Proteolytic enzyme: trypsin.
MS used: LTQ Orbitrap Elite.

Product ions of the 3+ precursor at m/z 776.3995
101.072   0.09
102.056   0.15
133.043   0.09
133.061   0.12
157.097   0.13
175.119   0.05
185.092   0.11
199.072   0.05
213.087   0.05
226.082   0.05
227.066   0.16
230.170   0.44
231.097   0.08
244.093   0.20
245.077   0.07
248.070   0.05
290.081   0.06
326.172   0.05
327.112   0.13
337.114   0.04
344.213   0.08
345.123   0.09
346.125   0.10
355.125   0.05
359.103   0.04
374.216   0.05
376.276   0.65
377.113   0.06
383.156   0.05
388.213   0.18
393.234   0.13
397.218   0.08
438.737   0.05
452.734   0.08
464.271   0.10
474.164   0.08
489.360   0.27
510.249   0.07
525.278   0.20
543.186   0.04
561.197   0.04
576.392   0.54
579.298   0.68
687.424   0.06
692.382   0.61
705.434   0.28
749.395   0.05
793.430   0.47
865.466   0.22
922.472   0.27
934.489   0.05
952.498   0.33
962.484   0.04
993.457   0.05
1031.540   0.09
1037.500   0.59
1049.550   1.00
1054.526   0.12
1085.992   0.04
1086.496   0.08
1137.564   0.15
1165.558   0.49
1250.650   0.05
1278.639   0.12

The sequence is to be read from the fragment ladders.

Precursor: m/z 776.3995; charge: 3+; neutral mass: 2326.177 Da.

Start at 19.018 (water plus a proton) and follow the y series from the C-terminus:
y1 376.276: +357.258 = K(+229.16)
y2 489.360: +113.084 = L/I
y3 576.392: +87.032 = S
y4 705.434: +129.042 = E
y5 865.466: +160.032 = C(+57.02)
y6 952.498: +87.032 = S
y7 1049.550: +97.052 = P
Interval from the last y ion to the full peptide (MH+): 1277.63 = an unassigned stretch

The b ladder begins at 1.007 (a proton) and is read from the N-terminus:
b1 393.234: +392.227 = Y with the terminal +229.16
b2 464.271: +71.037 = A
b3 579.298: +115.027 = D
b4 692.382: +113.084 = L/I
b5 793.430: +101.048 = T
b6 922.472: +129.042 = E
b7 1037.500: +115.028 = D
b8 1165.558: +128.058 = Q
b9 1278.639: +113.081 = L/I

The match is the peptide (tmt)-YADLTEDQLPSC(cam)ESLK(tmt). Its calculated mass is 2326.177 Da. The ladders do not distinguish L from I.

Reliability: firm
Interpreted peaks: y1+ at 376.276; y2+ at 489.360; y3+ at 576.392; y4+ at 705.434; y5+ at 865.466; y6+ at 952.498; y7+ at 1049.550; y7++ at 525.278; b1+ at 393.234; b2+ at 464.271; b3+ at 579.298; b4+ at 692.382; b5+ at 793.430; b6+ at 922.472; b7+ at 1037.500; b8+ at 1165.558; b9+ at 1278.639; y4-H2O+ at 687.424; y4-H2O++ at 344.213; y6-H2O+ at 934.489; y7-H2O+ at 1031.540; a8+ at 1137.564; a9+ at 1250.650; int(PS-CO) at 157.097; int(PS) at 185.092; int(TE-H2O) at 213.087; int(ED-H2O) at 227.066; int(TE) at 231.097; int(DQ) at 244.093; int(ED) at 245.077; int(SC(cam)) at 248.070; int(C(cam)E) at 290.081; int(PSC(cam)-H2O) at 327.112; int(PSC(cam)) at 345.123; int(TED) at 346.125; int(SC(cam)E-H2O) at 359.103; int(SC(cam)E) at 377.113; int(PSC(cam)E) at 474.164; int(PSC(cam)ES) at 561.197; imm Q at 101.072; imm E at 102.056; imm C(cam) at 133.043; cleaved tag at 230.170